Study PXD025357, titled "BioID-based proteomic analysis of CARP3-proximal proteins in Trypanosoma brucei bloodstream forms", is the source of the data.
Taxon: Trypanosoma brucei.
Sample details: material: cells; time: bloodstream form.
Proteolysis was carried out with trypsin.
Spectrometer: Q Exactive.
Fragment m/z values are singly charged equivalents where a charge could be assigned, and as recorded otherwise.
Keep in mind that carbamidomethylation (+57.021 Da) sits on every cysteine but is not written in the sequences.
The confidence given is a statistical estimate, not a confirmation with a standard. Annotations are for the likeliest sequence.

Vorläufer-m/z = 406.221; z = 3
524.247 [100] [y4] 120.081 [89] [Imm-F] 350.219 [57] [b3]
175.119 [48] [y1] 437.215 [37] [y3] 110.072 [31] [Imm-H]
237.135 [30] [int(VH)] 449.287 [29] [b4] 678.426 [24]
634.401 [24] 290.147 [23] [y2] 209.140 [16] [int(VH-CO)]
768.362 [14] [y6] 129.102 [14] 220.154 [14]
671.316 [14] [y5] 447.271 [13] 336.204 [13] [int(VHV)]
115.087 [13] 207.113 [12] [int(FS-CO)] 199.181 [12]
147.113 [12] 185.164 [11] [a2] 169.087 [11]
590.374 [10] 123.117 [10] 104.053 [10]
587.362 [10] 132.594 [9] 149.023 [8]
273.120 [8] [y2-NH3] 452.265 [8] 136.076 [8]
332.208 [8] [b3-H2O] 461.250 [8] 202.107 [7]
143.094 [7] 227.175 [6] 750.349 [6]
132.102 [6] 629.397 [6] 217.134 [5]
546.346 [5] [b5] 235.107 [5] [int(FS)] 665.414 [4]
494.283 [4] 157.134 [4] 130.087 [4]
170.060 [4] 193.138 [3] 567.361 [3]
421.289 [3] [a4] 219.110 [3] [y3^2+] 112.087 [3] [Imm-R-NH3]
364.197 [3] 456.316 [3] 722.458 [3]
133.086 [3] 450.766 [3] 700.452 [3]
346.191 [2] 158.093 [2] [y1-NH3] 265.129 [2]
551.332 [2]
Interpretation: LVHVPFSFDR
Confidence: 0.99
Modified residues: none | Calculated monoisotopic mass: 1215.6400 Da | Explained intensity: 64% | Backbone bonds with an ion: 7 of 9 | Species: Trypanosoma brucei | Observed mass: 1215.641 Da